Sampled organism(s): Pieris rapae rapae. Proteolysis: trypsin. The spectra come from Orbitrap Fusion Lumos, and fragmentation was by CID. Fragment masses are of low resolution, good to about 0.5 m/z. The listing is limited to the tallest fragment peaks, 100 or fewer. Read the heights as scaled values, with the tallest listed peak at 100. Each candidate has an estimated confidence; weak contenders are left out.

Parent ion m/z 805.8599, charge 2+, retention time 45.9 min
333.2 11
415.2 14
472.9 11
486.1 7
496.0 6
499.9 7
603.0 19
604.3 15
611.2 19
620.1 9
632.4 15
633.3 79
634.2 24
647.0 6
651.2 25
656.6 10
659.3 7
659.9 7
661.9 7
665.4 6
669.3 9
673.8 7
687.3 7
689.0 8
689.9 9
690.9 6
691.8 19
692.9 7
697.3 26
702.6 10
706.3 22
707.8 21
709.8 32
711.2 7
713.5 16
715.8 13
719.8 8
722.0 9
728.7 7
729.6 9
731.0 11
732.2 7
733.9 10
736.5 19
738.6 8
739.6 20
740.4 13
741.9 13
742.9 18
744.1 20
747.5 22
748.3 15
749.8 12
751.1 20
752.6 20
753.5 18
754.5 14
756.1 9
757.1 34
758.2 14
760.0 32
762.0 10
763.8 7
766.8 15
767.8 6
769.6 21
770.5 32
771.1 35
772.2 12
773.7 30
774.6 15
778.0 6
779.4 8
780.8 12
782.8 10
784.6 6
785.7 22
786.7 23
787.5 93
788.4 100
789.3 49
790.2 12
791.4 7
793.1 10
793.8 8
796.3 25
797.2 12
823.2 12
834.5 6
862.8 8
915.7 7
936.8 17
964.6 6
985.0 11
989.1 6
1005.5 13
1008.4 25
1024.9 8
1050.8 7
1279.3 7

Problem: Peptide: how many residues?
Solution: 15 residues.

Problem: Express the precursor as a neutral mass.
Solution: 1609.705 Da, which is the difference m/z − 1.00728 multiplied by 2.

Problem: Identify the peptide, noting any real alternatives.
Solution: (+57.02)-AAFANAGQC(+57.02)C(+57.02)VAGTR 85%; or other 15%

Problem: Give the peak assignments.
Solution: 788.4 [b8], 789.3 [b8 13C], 770.5 [b8-H2O], 1008.4 [y9], 706.3 [y13 2+], 741.9 [y14 2+], 823.2 [y7], 333.2 [y3]

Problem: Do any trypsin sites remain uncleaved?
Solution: No.

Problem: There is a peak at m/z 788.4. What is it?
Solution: The ion b8 accounts for m/z 788.4: the first 8 residues (AAFANAGQ), charge 1+.

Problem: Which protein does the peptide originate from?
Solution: Aldehyde dehydrogenase domain-containing protein (PIBRA_LOCUS6090, A0A9P0TBX6, Pieris brassicae), residues 281 to 295; number of other genes with the same peptide: 1.

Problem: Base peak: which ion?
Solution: The ion b8 accounts for m/z 788.4: the first 8 residues (AAFANAGQ), charge 1+.